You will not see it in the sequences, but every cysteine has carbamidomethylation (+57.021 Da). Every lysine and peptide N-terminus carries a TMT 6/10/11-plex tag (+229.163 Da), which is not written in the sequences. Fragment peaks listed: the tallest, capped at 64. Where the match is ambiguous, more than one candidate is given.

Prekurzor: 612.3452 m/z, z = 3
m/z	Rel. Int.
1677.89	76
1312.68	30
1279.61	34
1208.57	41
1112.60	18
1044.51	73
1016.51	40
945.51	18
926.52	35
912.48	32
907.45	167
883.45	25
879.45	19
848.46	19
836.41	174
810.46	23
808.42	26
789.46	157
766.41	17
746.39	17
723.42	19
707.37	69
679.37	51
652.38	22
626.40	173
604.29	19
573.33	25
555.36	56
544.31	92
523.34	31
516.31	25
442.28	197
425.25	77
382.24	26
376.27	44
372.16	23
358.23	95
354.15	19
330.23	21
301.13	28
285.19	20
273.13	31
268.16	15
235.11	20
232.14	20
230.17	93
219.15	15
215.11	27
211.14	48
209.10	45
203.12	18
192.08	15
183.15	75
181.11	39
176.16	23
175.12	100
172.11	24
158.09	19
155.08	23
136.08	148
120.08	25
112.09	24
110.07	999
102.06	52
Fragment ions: 376.27 (y1), 523.34 (y2), 652.38 (y3), 723.42 (y4), 810.46 (y5), 912.48 (b5), 1112.60 (b7), 1312.68 (b9), 766.41 (b4-NH3), 102.06 (imm(E)), 112.09 (imm(R-NH3)), 120.08 (imm(F)), 230.17 (intact tag)
Matches:
1. NRPWELSAEFK | 90%
Modified residues: only the fixed ones; Elemental formula: C79[13C]8H133N19[15N]2O22; Precursor mass error: -0.3 ppm; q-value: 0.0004; Neutral mass: 1834.014 Da; Order not shown by the fragments: N1-E5

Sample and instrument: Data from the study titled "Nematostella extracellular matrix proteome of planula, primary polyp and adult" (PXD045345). Sample origin: Nematostella vectensis. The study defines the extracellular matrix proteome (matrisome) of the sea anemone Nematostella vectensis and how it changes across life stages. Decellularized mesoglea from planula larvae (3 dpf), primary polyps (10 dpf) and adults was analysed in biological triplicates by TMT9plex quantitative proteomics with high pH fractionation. Sample conditions: material: decellularized mesoglea (extracellular matrix). The peptides result from digestion with trypsin. MS/MS acquired on Q Exactive.